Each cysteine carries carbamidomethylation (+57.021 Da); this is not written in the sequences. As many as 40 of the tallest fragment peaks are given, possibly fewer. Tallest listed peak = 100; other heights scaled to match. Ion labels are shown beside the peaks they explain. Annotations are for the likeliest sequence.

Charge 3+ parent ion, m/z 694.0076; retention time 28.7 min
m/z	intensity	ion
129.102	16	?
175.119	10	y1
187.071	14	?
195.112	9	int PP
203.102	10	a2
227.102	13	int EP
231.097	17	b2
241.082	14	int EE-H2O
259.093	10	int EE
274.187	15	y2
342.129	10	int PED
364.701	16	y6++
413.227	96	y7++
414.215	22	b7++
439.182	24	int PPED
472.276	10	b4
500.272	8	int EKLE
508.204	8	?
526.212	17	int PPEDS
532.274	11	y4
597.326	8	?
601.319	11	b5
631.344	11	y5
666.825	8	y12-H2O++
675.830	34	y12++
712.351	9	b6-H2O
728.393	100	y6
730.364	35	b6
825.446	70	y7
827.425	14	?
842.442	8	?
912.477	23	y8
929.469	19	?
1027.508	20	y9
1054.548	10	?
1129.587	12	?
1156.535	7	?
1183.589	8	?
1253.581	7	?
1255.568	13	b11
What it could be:
1) TEKLEEPPEDSPPVEEVR, 99%
Modifications: none; Formula: C89H142N22O35; Precursor mass error: +0.1 ppm; Matched intensity: 83%; Observed mass: 2079.001 Da

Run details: The sample: run type: standard. Fragment ions were generated by HCD. Source: synthetic peptides.